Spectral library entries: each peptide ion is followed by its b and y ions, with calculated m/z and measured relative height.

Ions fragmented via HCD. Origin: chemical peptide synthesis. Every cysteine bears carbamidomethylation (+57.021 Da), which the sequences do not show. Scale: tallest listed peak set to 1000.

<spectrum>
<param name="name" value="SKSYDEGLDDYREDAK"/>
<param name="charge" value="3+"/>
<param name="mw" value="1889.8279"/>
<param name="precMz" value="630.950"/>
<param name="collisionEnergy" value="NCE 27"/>
<mz_values>147.113 216.134 218.150 303.166 391.196 448.709 466.230 581.257 591.275 655.797 710.299 713.310 781.384 794.842 837.350 838.358 872.868 896.411 995.432 1011.438 1110.459 1181.543</mz_values>
<intensity_values>40 230 350 40 160 30 10 40 50 100 10 90 20 150 440 1000 40 20 10 20 50 10</intensity_values>
<label>"y1+" "b2+" "y2+" "b3+" "y6++" "y7++" "b4+" "b5+" "y10++" "y11++" "b6+" "y12++" "y6+" "y13++" "b14++" "y14++" "b15++" "y7+" "b9+" "y8+" "b10+" "y10+"</label>
</spectrum>

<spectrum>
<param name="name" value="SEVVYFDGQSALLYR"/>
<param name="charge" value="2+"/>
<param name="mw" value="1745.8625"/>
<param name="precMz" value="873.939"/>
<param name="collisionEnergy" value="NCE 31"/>
<mz_values>175.119 217.082 316.150 338.182 415.219 451.266 564.350 635.388 722.420 850.478 907.500 1022.527 1169.595 1332.658 1431.727</mz_values>
<intensity_values>150 930 1000 120 220 90 90 50 190 50 500 550 760 810 180</intensity_values>
<label>"y1+" "b2+" "b3+" "y2+" "b4+" "y3+" "y4+" "y5+" "y6+" "y7+" "y8+" "y9+" "y10+" "y11+" "y12+"</label>
</spectrum>

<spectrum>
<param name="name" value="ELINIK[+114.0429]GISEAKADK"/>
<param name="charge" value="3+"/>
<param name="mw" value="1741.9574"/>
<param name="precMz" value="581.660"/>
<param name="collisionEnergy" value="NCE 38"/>
<mz_values>147.113 243.134 262.140 266.658 331.179 333.177 374.695 413.245 431.237 459.748 461.272 470.261 532.309 580.817 583.345 606.335 637.359 661.352 694.381 748.384 750.923 807.465 861.468 918.489 1160.627 1273.711 1387.754</mz_values>
<intensity_values>390 740 300 60 10 610 160 390 30 80 370 360 570 580 80 20 230 260 150 1000 40 20 180 980 270 30 20</intensity_values>
<label>"y1+" "b2+" "y2+" "y5++" "y6++" "y3+" "y7++" "b6++" "y8++" "y9++" "y4+" "b4+" "y5+" "y10++" "b5+" "b10++" "y11++" "y6+" "y12++" "y7+" "y13++" "y14++" "y8+" "y9+" "y10+" "y11+" "y12+"</label>
</spectrum>

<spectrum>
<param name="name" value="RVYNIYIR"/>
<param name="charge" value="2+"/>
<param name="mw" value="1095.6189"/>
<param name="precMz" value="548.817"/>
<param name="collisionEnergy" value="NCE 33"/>
<mz_values>175.119 256.177 288.203 323.687 419.240 451.266 533.283 564.350 646.367 678.393 809.430 841.457 922.515 940.525</mz_values>
<intensity_values>1000 20 70 20 50 80 310 50 610 120 570 420 360 430</intensity_values>
<label>"y1+" "b2+" "y2+" "b5++" "b3+" "y3+" "b4+" "y4+" "b5+" "y5+" "b6+" "y6+" "b7+" "y7+"</label>
</spectrum>

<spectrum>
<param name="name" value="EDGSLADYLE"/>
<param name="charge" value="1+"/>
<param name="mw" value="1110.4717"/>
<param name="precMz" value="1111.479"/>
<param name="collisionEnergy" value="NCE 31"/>
<mz_values>261.145 302.098 389.130 502.214 573.251 688.278 851.342</mz_values>
<intensity_values>1000 413 848 413 565 804 457</intensity_values>
<label>"y2+" "b3+" "b4+" "b5+" "b6+" "b7+" "b8+"</label>
</spectrum>

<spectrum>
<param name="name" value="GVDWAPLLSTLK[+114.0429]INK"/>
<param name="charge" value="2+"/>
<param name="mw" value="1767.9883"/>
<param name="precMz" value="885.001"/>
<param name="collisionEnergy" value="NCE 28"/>
<mz_values>147.113 157.097 261.156 272.124 374.240 458.203 529.241 616.378 620.885 656.403 729.462 739.377 749.443 806.956 852.461 917.541 939.493 1030.625 1143.710 1240.762 1311.799 1497.879</mz_values>
<intensity_values>10 20 50 60 30 70 290 50 200 50 20 30 20 30 40 170 10 100 30 1000 160 10</intensity_values>
<label>"y1+" "b2+" "y2+" "b3+" "y3+" "b4+" "b5+" "y4+" "y10++" "y11++" "y5+" "b7+" "y12++" "y13++" "b8+" "y7+" "b9+" "y8+" "y9+" "y10+" "y11+" "y12+"</label>
</spectrum>

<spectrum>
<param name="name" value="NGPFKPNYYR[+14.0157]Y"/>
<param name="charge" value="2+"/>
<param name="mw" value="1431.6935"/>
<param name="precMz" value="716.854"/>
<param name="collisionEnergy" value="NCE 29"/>
<mz_values>172.072 269.124 416.193 509.261 515.261 544.288 626.317 631.322 659.833 678.325 792.367 889.420 1017.515 1081.510 1164.584</mz_values>
<intensity_values>20 90 60 80 20 30 40 250 200 20 20 1000 100 10 40</intensity_values>
<label>"b2+" "b3+" "b4+" "y7++" "y3+" "b5+" "b10++" "y9++" "y10++" "y4+" "y5+" "y6+" "y7+" "b9+" "y8+"</label>
</spectrum>